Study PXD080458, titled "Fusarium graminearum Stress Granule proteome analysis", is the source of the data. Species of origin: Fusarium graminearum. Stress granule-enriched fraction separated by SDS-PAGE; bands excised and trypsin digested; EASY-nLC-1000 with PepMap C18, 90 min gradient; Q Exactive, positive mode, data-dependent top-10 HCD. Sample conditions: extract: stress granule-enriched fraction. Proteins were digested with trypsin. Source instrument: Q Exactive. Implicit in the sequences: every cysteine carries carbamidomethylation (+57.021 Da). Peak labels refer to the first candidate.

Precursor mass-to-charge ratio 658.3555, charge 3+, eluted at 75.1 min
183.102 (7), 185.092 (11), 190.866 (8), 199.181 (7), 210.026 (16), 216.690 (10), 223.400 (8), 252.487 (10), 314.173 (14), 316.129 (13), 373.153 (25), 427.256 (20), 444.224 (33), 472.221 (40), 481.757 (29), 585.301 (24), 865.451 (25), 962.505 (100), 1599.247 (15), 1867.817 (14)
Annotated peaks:
y7 865.451
y8 962.505
y8++ 481.757
b3 316.129
b4 373.153
b5 472.221
b6 585.301
a5 444.224
internal-PS 185.092
internal-LEA 314.173
internal-LLEA 427.256
Proposed peptide: [Gln->pyro-Glu]-QGFGVLLEAIPSAQYLQR
Match probability: 90%
Formula: C91H141N23O26; Theoretical neutral mass: 1972.0418 Da; Precursor mass error: +1.4 ppm; Explained intensity: 78%; Bonds covered: 6 of 17; Protein match: Small ribosomal subunit protein bS6m (FUG_LOCUS477401, A0A4U9EPI7); Protein positions: 314-331; Species: Gibberella zeae; Order not fixed by the main ion series: Q1-F3, L7-I10, S12-R18